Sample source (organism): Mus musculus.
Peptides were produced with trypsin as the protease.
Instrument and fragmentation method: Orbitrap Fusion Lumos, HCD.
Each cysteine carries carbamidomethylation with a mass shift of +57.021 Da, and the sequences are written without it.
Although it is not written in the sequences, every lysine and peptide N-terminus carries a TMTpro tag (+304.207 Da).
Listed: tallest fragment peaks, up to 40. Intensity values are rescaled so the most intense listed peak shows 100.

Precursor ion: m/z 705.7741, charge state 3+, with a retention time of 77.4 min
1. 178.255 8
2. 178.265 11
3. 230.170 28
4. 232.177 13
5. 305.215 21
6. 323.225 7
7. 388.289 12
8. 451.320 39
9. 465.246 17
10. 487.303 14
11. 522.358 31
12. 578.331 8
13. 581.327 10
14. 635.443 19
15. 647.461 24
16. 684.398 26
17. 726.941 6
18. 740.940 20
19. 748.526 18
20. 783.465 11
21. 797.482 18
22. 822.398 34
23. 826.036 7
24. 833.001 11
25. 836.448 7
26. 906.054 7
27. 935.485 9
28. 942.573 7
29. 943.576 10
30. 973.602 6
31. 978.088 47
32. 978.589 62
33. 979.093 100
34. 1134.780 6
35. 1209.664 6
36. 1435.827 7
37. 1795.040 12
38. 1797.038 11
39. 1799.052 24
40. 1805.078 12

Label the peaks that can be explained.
[(451.32, "y_1"), (522.36, "y_2"), (635.44, "y_3"), (748.53, "y_4"), (647.46, "y_6^2"), (826.04, "y_9^2"), (465.25, "b_1"), (578.33, "b_2"), (822.40, "b_4"), (935.49, "b_5"), (684.40, "b_6^2"), (740.94, "b_7^2"), (797.48, "b_8^2"), (833.00, "b_9^2"), (305.22, "cleaved tag")]

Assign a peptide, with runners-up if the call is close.
CIEDLKLLAK, 99%

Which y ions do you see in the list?
y1, y2, y3, y4, y6 and y9.

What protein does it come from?
ATP synthase peripheral stalk subunit b, mitochondrial (Atp5pb, Q9CQQ7), residues 239 to 248.